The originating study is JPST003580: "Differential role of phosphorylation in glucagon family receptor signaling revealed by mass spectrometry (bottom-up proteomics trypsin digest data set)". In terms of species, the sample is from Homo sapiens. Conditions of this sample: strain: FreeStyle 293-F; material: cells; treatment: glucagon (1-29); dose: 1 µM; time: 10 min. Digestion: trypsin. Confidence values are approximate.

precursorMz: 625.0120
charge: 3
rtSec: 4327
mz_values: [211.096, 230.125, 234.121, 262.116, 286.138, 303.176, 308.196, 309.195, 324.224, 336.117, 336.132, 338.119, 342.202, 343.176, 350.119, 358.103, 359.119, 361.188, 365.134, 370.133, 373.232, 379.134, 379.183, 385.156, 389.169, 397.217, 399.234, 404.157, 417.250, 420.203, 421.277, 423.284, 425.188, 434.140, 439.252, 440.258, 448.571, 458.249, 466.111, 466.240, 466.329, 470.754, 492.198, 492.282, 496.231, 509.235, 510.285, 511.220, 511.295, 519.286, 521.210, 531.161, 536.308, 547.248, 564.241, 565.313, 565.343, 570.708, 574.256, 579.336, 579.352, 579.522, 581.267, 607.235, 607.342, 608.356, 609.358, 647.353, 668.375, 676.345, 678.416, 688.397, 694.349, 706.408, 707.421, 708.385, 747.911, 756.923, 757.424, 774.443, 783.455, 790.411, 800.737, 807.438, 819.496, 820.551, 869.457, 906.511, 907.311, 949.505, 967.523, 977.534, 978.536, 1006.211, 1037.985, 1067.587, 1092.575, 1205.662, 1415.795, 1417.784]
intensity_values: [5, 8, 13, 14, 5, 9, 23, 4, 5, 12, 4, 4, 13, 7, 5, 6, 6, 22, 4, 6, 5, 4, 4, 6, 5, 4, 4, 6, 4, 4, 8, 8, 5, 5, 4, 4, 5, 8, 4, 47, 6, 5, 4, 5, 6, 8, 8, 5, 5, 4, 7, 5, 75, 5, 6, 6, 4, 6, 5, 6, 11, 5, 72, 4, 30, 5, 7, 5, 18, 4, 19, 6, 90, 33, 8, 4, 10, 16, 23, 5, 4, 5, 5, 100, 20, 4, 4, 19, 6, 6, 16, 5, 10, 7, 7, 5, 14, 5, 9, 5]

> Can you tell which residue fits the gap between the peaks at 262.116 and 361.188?
The separation is 99.072, consistent with valine (V) at residue mass 99.068.

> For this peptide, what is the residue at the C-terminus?
Residue: arginine (R).

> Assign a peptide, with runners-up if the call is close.
1. NFVPPLLDAVLIDYQR - very high

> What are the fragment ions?
807.438 is y6, 694.349 is y5, 536.308 is PPLLD internal, 581.267 is y4, 466.240 is y3, 607.342 is PPLLDA internal, 757.424 is y13^2+ 13C, 308.196 is PPL internal, 361.188 is b3, 906.511 is y7, 668.375 is b6, 756.923 is y13^2+, 967.523 is b9, 1092.575 is y9, 262.116 is b2, 234.121 is a2, 342.202 is LLD internal, 747.911 is y13-H2O^2+, 1415.795 is y12, 303.176 is y2, 421.277 is PPLL internal, 609.358 is PLLDAV internal, 343.176 is b3-H2O, 564.241 is y4-NH3, 949.505 is b9-H2O, 1205.662 is y10, 977.534 is y8, 790.411 is y6-NH3, 286.138 is DAV internal, 439.252 is PLLD internal, 676.345 is y5-H2O, 708.385 is y12^2+

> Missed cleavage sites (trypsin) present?
None.

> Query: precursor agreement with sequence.
Calculated m/z: 625.0121; error: -0.2 ppm.

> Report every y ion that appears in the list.
y2, y3, y4, y5, y6, y7, y8, y9, y10, y12 and y13.